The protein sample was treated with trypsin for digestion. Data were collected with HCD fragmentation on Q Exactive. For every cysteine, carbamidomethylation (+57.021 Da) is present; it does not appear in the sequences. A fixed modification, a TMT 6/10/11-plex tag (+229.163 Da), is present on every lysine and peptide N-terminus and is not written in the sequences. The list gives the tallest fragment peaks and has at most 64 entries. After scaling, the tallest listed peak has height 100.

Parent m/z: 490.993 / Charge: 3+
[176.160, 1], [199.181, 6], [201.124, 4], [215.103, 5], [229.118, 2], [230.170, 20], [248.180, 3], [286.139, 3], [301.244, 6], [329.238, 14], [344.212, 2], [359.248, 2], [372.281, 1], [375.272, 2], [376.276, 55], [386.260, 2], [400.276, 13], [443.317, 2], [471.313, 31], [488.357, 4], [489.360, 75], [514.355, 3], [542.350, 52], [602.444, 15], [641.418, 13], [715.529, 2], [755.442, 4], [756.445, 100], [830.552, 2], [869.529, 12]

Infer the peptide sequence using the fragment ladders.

Neutral mass 1469.957 Da (precursor m/z 490.993, 3+).

In the y series, reading runs from the C-terminus and begins at water plus a proton (19.018):
y1 376.276: +357.258 = K(+229.16)
y2 489.360: +113.084 = L/I
y3 602.444: +113.084 = L/I
y4 715.529: +113.085 = L/I
y5 830.552: +115.023 = D
Final y -> MH+: 640.41 = a gap (residues unknown)

b fragments, read from the N-terminus, starting with one proton (1.007):
b1 329.238: +328.231 = V with the terminal +229.16
b2 400.276: +71.038 = A
b3 471.313: +71.037 = A
b4 542.350: +71.037 = A
b5 641.418: +99.068 = V
b6 756.445: +115.027 = D
b7 869.529: +113.084 = L/I
Remaining mass between the last b ion and MH+ - H2O: 583.42 = a gap (residues unknown)

The matching peptide is VAAAVDLIIK; 1469.959 Da is its calculated mass. The ladders do not distinguish L from I.

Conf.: very high
Annotation:
mz,ion
756.445,b_6+
489.360,y_2+
376.276,y_1+
542.350,b_4+
471.313,b_3+
230.170,tag ion
602.444,y_3+
329.238,b_1+
641.418,b_5+
400.276,b_2+
869.529,b_7+
301.244,a_1+
215.103,int VD
201.124,int DL-CO
514.355,a_4+
286.139,int AVD
229.118,int DL
830.552,y_5+
359.248,y_1-NH3+
715.529,y_4+
443.317,a_3+
372.281,a_2+